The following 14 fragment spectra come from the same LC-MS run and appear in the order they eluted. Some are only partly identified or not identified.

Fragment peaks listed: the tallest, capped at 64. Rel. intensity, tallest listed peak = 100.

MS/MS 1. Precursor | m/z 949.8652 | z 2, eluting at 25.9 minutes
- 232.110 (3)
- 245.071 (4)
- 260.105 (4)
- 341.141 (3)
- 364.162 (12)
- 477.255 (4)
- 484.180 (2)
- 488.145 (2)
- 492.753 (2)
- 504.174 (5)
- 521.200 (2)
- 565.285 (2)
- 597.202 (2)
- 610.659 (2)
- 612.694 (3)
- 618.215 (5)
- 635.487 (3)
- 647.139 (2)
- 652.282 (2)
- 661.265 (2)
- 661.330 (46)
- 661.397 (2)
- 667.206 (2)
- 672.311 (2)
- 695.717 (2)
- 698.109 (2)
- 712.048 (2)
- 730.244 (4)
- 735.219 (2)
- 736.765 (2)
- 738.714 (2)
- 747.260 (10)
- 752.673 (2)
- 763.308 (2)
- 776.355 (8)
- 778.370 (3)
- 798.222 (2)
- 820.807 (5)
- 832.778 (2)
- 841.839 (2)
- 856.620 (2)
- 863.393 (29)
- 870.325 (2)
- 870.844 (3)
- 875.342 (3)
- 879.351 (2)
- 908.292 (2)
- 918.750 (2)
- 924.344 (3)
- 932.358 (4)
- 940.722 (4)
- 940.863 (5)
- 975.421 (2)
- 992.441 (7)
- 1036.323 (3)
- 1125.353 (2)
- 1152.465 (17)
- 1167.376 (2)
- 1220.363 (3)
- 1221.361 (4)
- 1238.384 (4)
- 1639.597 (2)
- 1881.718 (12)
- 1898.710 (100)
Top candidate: C[Carbamidomethyl]VDENEC[Carbamidomethyl]ESDPSIC[Carbamidomethyl]GK (99%)
Elemental formula: C72H115N21O33S3
Mass error: +1.6 ppm
Observed mass: 1897.716 Da
Interpreted peaks:
232.11 a2+
260.11 b2+
364.16 y3+
477.26 y4+
504.17 b4+
618.22 b5+
661.33 y6+
730.24 b6-NH3+
747.26 b6+
776.36 y7+
863.39 y8+
940.86 p-H2O++
975.42 y9-NH3+
992.44 y9+
1036.32 b8+
1152.47 y10+
1220.36 b10-H2O+
1221.36 b10-NH3+
1238.38 b10+
1639.60 y14+
1898.71 p+

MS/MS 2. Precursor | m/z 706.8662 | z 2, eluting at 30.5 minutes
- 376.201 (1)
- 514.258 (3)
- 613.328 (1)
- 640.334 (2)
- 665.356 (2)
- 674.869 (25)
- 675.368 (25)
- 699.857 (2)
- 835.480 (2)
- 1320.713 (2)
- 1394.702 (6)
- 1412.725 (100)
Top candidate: RIEDVHLLM[Oxidation]DR (60%)
Observed mass: 1411.718 Da
Interpreted peaks:
514.26 b4+
613.33 b5+
674.87 p-CH4SO++
675.37 p-CH4SO++ isotope
835.48 y7-CH4SO+
1412.73 p+

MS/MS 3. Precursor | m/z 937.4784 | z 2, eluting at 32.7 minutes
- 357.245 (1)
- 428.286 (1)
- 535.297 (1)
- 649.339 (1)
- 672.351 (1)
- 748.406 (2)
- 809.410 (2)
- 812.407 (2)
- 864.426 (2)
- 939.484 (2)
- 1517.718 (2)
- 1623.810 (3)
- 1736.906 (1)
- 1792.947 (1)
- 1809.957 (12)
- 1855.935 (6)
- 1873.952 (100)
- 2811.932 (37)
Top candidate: HLVANNVAM[Oxidation]VHEDAPLK (90%)
Elemental formula: C81H132N24O25S
Mass error: -5.0 ppm
Observed mass: 1872.942 Da
Interpreted peaks:
357.25 y3+
428.29 y4+
535.30 b5+
649.34 b6+
672.35 y6+
748.41 b7+
809.41 y7+
812.41 y15++
864.43 b16++
1517.72 b14+
1623.81 y15+
1736.91 y16+
1873.95 p+

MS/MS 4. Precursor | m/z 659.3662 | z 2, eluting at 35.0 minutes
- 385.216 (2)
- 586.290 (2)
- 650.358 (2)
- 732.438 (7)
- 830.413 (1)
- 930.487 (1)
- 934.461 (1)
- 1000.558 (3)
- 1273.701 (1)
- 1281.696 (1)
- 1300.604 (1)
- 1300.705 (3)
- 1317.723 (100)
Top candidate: SGGVERPFVLTR (60%)
Observed mass: 1316.718 Da
Interpreted peaks:
586.29 b6+
650.36 p-H2O++
732.44 y6+
830.41 b8+
1000.56 y8-NH3+
1317.72 p+

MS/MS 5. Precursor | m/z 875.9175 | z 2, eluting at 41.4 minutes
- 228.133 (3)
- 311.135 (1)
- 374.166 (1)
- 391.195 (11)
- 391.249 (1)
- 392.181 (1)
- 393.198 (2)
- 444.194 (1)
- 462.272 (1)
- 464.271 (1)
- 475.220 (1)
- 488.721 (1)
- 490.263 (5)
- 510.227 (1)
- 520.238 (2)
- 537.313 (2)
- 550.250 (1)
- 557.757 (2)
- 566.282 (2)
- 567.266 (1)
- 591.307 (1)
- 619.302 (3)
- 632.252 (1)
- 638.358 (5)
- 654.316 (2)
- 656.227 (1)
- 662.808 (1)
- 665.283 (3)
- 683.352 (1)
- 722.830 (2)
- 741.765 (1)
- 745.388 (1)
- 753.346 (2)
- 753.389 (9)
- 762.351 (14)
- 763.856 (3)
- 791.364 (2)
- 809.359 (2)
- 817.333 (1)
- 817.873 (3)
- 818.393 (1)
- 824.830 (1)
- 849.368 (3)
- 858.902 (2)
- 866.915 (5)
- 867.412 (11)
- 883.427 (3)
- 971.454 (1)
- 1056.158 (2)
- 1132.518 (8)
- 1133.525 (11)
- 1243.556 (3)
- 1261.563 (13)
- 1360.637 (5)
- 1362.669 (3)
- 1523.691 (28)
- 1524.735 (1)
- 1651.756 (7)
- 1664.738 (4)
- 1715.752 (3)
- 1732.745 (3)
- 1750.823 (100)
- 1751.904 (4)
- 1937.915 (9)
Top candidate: VQYVEYTDDTFSKR (99%)
Elemental formula: C78H115N19O27
Mass error: -0.3 ppm
Observed mass: 1749.820 Da
Interpreted peaks:
228.13 b2+
374.17 b3-NH3+
391.20 b3+
392.18 int. YVE
462.27 a4+
490.26 b4+
520.24 int. QYVE
537.31 y4+
557.76 y9-H2O++
591.31 a5+
619.30 b5+
638.36 y5+
753.35 y12-H2O++
753.39 y6+
762.35 y12++
817.87 y13-NH3++
866.92 p-H2O++
867.41 p-H2O++ isotope
1132.52 y9+
1133.53 y9+ isotope
1243.56 y10-H2O+
1261.56 y10+
1360.64 y11+
1523.69 y12+
1651.76 y13+
1750.82 p+

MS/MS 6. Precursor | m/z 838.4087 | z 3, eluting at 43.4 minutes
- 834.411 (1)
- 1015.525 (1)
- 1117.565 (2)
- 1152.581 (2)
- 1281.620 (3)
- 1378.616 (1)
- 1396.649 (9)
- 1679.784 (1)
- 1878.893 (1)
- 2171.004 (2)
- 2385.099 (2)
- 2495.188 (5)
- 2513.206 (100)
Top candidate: KGGVETLC[Carbamidomethyl]AVHEDPSVAQVTQC[Carbamidomethyl]K (90%)
Elemental formula: C104H173N31O37S2
Mass error: -0.3 ppm
Observed mass: 2512.204 Da
Interpreted peaks:
834.41 y7+
1015.53 b10+
1117.57 y10+
1152.58 b11+
1281.62 b12+
1396.65 b13+
1679.78 b16+
1878.89 b18+
2385.10 y22+
2513.21 p+

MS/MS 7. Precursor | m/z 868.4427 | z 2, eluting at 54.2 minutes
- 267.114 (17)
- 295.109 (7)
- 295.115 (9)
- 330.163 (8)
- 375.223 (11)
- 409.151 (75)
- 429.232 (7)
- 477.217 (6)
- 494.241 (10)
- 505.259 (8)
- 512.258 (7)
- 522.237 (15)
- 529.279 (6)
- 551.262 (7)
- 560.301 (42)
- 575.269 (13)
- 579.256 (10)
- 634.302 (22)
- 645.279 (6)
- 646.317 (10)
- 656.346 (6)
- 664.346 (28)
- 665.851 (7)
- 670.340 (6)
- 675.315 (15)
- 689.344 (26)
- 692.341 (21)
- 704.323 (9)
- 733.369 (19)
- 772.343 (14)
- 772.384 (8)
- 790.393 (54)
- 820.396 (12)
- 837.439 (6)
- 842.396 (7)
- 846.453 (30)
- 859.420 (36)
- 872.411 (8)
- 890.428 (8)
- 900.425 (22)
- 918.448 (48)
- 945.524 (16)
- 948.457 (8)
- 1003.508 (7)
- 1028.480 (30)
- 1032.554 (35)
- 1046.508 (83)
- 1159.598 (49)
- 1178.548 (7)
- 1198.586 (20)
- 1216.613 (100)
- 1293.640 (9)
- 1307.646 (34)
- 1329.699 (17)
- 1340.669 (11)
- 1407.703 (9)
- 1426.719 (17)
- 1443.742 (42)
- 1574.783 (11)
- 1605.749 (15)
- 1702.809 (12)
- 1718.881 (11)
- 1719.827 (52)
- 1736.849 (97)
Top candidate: IDTVM[Oxidation]QSVLVEAEGTK (99%)
Elemental formula: C73H126N18O28S
Mass error: -0.1 ppm
Observed mass: 1734.871 Da
Interpreted peaks:
330.16 b3+
429.23 b4+
505.26 y5+
634.30 y6+
704.32 b6+
733.37 y7+
846.45 y8+
872.41 b8-H2O+
890.43 b8+
945.52 y9+
1003.51 b9+
1032.55 y10+
1307.65 y12+
1605.75 y15-NH3+
Likely also present: YMNLGLQQTEGQDLK, 2+, precursor 869.43. Ions: b2+ 295.11, y3+ 375.22, b3+ 409.15, b4+ 522.24, y5+ 560.30, b5+ 579.26, y6+ 689.34, b6+ 692.34, y7+ 790.39, b7+ 820.40, y8+ 918.45, b8+ 948.46, y9+ 1046.51, y10+ 1159.60, b10+ 1178.55, y11+ 1216.61, y12+ 1329.70, y13+ 1443.74, y14+ 1574.78

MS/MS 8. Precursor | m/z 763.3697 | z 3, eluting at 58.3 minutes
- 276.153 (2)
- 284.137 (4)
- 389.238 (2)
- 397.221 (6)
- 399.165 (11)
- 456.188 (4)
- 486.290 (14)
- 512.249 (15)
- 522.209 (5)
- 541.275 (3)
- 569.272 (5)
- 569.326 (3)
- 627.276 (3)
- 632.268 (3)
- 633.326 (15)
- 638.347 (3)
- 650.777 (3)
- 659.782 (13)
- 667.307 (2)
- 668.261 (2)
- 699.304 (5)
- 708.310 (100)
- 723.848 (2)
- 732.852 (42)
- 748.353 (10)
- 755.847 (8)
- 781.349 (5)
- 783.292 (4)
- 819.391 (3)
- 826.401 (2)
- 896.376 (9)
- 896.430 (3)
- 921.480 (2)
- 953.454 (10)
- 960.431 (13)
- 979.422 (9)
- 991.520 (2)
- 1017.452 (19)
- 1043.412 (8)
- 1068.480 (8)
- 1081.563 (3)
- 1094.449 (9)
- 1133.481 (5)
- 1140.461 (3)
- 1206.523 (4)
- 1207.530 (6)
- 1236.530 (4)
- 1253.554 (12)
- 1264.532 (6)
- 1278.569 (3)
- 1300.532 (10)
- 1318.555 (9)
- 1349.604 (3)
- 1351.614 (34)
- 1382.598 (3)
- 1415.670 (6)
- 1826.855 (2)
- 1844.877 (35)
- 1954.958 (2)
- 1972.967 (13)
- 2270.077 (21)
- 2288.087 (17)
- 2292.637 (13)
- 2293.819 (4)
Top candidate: EWKPAVDLAAIDC[Carbamidomethyl]ADESNRK (99%)
Elemental formula: C97H154N28O34S
Mass error: -1.3 ppm
Observed mass: 2287.087 Da
Interpreted peaks:
541.28 b4+
633.33 y5+
748.35 y6+
819.39 y7+
826.40 b7+
921.48 b8-H2O+
979.42 y8+
1081.56 b10+
1094.45 y9+
1207.53 y10+
1278.57 y11+
1349.60 y12+
1826.86 y17-H2O+
1844.88 y17+
1954.96 y18-H2O+
1972.97 y18+
2288.09 p+

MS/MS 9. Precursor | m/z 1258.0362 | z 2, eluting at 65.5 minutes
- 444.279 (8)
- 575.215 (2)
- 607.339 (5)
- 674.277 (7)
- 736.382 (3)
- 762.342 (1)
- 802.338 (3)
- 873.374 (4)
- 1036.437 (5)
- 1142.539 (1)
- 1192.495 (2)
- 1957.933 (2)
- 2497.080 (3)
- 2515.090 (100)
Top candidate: GC[Carbamidomethyl]VEEVQAYSSYYGDAEYPVTK (90%)
Elemental formula: C111H159N25O40S
Mass error: -12.7 ppm
Observed mass: 2514.058 Da
Interpreted peaks:
444.28 y4+
575.22 b5+
607.34 y5+
674.28 b6+
736.38 y6+
802.34 b7+
873.37 b8+
1036.44 b9+
1142.54 y10+
1192.50 b11-H2O+
2515.09 p+

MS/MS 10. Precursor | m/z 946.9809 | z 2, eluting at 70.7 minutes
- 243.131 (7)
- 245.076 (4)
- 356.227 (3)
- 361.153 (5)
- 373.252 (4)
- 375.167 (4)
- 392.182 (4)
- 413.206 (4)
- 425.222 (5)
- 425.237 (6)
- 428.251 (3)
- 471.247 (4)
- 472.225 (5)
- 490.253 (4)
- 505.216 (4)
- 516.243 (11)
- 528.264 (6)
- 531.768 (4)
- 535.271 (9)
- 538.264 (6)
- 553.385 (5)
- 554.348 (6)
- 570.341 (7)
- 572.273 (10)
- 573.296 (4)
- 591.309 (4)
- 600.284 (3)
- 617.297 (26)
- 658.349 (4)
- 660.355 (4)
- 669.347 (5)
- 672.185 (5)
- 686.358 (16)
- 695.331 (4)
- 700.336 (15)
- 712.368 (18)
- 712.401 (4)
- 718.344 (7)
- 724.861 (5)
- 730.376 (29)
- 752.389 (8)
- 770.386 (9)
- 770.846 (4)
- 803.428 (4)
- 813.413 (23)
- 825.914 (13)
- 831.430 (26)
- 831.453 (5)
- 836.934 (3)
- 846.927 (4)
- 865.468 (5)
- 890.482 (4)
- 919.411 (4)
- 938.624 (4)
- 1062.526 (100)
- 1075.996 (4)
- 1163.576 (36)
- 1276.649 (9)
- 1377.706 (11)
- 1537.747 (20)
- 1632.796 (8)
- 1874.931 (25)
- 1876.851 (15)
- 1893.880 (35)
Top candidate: IEIC[Carbamidomethyl]TLTPDTLTSDSVK (90%)
Elemental formula: C80H137N19O31S
Mass error: +1.3 ppm
Observed mass: 1891.947 Da
Interpreted peaks:
243.13 b2+
375.17 int. IC[Carbamidomethyl]T
516.24 b4+
528.26 int. PDTLT
531.77 y10++
535.27 y5+
573.30 y11-H2O++
617.30 b5+
712.37 b6-H2O+
730.38 b6+
803.43 a7+
813.41 b7-H2O+
825.91 y15++
831.43 b7+
1062.53 y10+
1163.58 y11+
1276.65 y12+
1377.71 y13+
1537.75 y14+
1632.80 y15-H2O+

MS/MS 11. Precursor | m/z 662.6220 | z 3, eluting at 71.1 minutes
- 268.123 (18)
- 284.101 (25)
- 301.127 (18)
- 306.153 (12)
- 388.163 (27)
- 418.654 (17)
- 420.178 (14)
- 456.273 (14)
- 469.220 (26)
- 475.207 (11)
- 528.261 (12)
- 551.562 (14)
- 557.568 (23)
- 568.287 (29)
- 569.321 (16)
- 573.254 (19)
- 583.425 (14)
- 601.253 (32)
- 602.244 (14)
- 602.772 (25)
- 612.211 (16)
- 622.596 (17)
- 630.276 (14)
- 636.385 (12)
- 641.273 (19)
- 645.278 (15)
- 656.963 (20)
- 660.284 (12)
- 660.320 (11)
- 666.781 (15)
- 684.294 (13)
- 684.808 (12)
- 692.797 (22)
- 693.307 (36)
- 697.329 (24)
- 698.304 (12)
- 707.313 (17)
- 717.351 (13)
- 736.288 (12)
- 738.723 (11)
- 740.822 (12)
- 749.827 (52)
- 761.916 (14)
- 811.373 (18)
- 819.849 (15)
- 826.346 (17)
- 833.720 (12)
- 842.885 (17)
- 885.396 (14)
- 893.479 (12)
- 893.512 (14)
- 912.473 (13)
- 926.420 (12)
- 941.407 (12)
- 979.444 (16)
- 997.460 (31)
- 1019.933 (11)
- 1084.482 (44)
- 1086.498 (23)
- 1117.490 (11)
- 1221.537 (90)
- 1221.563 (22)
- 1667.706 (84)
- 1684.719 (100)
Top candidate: DSVWNYHSWNEVYMR (99%)
Elemental formula: C90H120N24O26S
Mass error: -4.3 ppm
Observed mass: 1984.844 Da
Interpreted peaks:
301.13 int. WN
469.22 y3+
568.29 y4+
684.29 y10-NH3++
692.80 y10++
697.33 y5+
740.82 y11-H2O++
749.83 y11++
811.37 y6+
979.44 y7-H2O+
997.46 y7+
1084.48 y8+
1221.54 y9+
1667.71 y12-NH3+
1684.72 y12+

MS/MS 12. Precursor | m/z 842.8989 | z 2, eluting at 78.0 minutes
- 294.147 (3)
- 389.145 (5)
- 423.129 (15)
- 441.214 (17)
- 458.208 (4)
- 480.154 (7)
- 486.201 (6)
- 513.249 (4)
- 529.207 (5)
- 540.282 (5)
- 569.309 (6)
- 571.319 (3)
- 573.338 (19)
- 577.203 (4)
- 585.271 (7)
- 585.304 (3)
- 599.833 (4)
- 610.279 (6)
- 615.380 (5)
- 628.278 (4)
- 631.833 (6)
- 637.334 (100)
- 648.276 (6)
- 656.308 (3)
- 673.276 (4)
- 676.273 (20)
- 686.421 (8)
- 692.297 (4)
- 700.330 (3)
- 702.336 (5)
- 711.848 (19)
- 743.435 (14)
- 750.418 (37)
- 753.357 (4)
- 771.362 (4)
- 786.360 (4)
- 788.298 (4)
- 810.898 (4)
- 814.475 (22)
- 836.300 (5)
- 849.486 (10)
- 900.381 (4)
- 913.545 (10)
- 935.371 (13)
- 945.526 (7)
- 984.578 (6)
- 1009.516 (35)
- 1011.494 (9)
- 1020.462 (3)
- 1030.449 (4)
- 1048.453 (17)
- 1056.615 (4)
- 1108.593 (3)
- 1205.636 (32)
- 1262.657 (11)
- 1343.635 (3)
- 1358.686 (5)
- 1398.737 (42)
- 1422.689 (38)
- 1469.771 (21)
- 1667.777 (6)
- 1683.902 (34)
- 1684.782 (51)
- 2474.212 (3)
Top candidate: FDC[Carbamidomethyl]GPVC[Carbamidomethyl]VLPVFM[Oxidation]K (99%)
Elemental formula: C76H117N17O20S3
Mass error: +0.6 ppm
Observed mass: 1683.783 Da
Interpreted peaks:
294.15 y2+
423.13 b3+
441.21 y3+
480.15 b4+
540.28 y4+
569.31 int. PVC[Carbamidomethyl]VL
573.34 y5-CH4SO+
577.20 b5+
599.83 y11-CH4SO++
631.83 y11++
637.33 y5+
648.28 a6+
676.27 b6+
686.42 y6-CH4SO+
711.85 y12++
750.42 y6+
810.90 p-CH4SO++
836.30 b7+
849.49 y7+
935.37 b8+
1009.52 y8+
1020.46 a9+
1030.45 b9-H2O+
1048.45 b9+
1108.59 y9+
1205.64 y10+
1262.66 y11+
1358.69 y12-CH4SO+
1422.69 y12+
1684.78 p+
Likely also present: ITAPDMAAVAGAANVAIK, 2+, precursor 842.45. Ions: y6+ 615.38, b7+ 700.33, y8+ 743.44, b8+ 771.36, y9+ 814.48, y10+ 913.55, y11+ 984.58, y15+ 1398.74, y16+ 1469.77

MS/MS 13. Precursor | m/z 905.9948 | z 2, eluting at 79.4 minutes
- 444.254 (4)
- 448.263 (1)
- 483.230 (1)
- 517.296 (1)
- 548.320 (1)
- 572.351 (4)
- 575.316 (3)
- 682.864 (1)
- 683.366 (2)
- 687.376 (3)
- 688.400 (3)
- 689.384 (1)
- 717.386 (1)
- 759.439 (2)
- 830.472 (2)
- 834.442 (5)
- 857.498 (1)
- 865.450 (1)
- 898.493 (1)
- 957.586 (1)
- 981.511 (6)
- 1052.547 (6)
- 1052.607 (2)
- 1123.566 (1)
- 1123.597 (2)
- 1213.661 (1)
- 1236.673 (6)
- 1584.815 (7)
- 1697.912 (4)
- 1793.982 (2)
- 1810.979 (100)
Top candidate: LLGYQLAAFFDKPTAR (99%)
Elemental formula: C86H131N21O22
Mass error: -1.5 ppm
Observed mass: 1809.975 Da
Interpreted peaks:
444.25 y4+
572.35 y5+
575.32 b5+
682.86 y12++
683.37 y12++ isotope
687.38 y6+
688.40 b6+
759.44 b7+
830.47 b8+
834.44 y7+
981.51 y8+
1052.55 y9+
1123.60 y10+
1236.67 y11+
1584.82 y14+
1697.91 y15+
1810.98 p+

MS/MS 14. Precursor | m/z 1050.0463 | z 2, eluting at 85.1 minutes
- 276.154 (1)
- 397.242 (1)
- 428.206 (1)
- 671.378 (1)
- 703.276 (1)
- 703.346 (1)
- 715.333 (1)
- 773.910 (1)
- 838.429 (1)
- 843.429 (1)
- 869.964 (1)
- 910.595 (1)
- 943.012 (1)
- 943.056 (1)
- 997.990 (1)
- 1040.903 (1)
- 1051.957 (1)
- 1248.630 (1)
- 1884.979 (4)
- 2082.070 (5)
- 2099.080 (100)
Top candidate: VDPIKEIENLEEISTVDR (60%)
Observed mass: 2098.078 Da
Interpreted peaks:
943.01 y16++
1884.98 y16+
2099.08 p+

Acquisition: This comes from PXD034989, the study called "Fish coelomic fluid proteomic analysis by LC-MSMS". The protease used was trypsin. The data come from timsTOF Pro.